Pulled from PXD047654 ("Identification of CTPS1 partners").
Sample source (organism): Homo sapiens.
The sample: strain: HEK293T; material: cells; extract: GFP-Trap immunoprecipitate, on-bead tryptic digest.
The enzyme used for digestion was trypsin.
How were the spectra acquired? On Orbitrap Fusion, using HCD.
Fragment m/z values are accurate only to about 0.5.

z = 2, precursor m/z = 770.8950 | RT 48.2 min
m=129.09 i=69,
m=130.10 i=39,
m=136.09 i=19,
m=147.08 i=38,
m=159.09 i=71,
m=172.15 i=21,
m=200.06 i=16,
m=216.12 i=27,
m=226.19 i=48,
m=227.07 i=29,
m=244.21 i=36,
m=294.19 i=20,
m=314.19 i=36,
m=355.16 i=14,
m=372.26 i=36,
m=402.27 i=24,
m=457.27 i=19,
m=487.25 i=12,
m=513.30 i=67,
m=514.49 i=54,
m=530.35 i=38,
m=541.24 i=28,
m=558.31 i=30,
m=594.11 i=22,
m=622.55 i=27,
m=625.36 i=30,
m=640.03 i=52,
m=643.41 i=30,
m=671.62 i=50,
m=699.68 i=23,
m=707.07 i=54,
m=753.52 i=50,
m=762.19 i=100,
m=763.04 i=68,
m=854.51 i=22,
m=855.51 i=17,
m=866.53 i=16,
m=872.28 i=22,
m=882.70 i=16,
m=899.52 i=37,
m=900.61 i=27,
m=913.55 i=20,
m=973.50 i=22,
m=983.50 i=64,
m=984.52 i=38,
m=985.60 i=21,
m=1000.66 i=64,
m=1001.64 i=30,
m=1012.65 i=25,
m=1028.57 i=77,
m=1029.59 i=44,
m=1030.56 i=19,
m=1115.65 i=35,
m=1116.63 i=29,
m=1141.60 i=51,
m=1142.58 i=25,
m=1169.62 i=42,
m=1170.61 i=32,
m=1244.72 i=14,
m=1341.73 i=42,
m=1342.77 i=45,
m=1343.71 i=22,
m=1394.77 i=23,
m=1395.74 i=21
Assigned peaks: y1-H2O = 129.09 | y1 = 147.08 | imm. W = 159.09 | b3 = 355.16 | y3 = 372.26 | a4 = 513.30 | b4 = 541.24 | y4 = 558.31 | y9(2+) = 594.11 | y10(2+) = 622.55 | b5-NH3 = 625.36 | precursor-H2O(2+) = 762.19 | y7 = 899.52 | y7 iso1 = 900.61 | b8 = 983.50 | b8 iso1 = 984.52 | y8 = 1000.66 | y8 iso1 = 1001.64 | b9 = 1169.62 | b9 iso1 = 1170.61 | b11 = 1394.77 | b11 iso1 = 1395.74
Proposed peptides: {"[Gln->pyro-Glu]-QWGWTQGRWPKK": "95%"}
Modifications: cyclisation to pyroglutamate on the N-terminus
Chemical formula: C74H101N21O16
Calculated monoisotopic mass: 1539.7735 Da
Explained intensity: 40%
Backbone bonds with an ion: 7 of 11
From protein: Large ribosomal subunit protein uL22 (RPL17, P18621)
Taxon: Homo sapiens
Precursor neutral mass: 1539.775 Da